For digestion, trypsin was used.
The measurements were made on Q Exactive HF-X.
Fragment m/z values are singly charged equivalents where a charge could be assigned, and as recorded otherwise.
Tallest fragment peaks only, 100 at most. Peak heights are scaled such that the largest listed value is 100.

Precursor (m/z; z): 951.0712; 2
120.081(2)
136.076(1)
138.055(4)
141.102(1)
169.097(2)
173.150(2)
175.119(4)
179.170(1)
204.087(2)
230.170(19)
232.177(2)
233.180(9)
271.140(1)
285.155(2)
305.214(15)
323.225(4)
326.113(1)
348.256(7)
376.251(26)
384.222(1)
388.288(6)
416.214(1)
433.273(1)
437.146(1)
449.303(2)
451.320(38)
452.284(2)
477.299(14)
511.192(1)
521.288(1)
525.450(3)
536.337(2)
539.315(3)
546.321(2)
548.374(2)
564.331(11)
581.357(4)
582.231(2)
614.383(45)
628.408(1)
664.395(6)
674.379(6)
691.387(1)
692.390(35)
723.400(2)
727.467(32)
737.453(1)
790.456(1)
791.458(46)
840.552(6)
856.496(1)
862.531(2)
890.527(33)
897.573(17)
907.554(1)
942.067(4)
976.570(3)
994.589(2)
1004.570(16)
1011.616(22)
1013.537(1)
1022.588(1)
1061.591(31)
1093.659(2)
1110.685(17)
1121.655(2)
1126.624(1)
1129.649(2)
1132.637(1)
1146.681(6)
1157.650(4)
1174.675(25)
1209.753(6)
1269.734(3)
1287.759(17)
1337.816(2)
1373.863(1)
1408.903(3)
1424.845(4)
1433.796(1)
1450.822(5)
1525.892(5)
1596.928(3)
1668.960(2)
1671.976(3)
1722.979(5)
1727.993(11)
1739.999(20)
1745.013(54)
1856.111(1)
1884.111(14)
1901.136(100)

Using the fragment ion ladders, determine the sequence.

Precursor: m/z 951.0712; charge: 2+; neutral mass: 1900.128 Da.

We read the y series from the C-terminus, starting from water plus a proton (19.018):
y1 451.320: +432.302 = K(+304.21)
y2 614.383: +163.063 = Y
y3 727.467: +113.084 = L/I
y4 840.552: +113.085 = L/I
y5 897.573: +57.021 = G
y6 1011.616: +114.043 = N
y7 1110.685: +99.069 = V
y8 1209.753: +99.068 = V
y9 1337.816: +128.063 = Q
y10 1424.845: +87.029 = S
y11 1525.892: +101.047 = T
The whole peptide (MH+) lies 375.24 above the last y ion, matching A with the terminal +304.21

The b-ion series, read from the N-terminus, with a start of 1.007 (one proton):
b1 376.251: +375.244 = A with the terminal +304.21
b2 477.299: +101.048 = T
b3 564.331: +87.032 = S
b4 692.390: +128.059 = Q
b5 791.458: +99.068 = V
b6 890.527: +99.069 = V
b7 1004.570: +114.043 = N
b8 1061.591: +57.021 = G
b9 1174.675: +113.084 = L/I
b10 1287.759: +113.084 = L/I
b11 1450.822: +163.063 = Y
Remainder from the last b ion to MH+ minus water: 432.30 = K(+304.21)

Result: (tmtpro)-ATSQVVNGIIYK(tmtpro), 1900.128 Da (calculated). Telling L from I takes more than these masses.

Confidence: 99%
Peak assignments: 136.076 = Imm-Y; 271.140 = int. VNG; 285.155 = int. NGI; 305.214 = cleaved tag; 348.256 = a1; 376.251 = b1; 384.222 = int. VNGI; 416.214 = int. TSQV; 449.303 = a2; 451.320 = y1; 477.299 = b2; 536.337 = a3; 546.321 = b3-H2O; 564.331 = b3; 614.383 = y2; 664.395 = a4; 674.379 = b4-H2O; 692.390 = b4; 727.467 = y3; 791.458 = b5; 840.552 = y4; 862.531 = a6; 890.527 = b6; 897.573 = y5; 942.067 = precursor-H2O^2; 976.570 = a7; 994.589 = y6-NH3; 1004.570 = b7; 1011.616 = y6; 1061.591 = b8; 1093.659 = y7-NH3; 1110.685 = y7; 1146.681 = a9; 1157.650 = b9-NH3; 1174.675 = b9; 1209.753 = y8; 1287.759 = b10; 1337.816 = y9; 1424.845 = y10; 1433.796 = b11-NH3; 1450.822 = b11; 1525.892 = y11; 1901.136 = precursor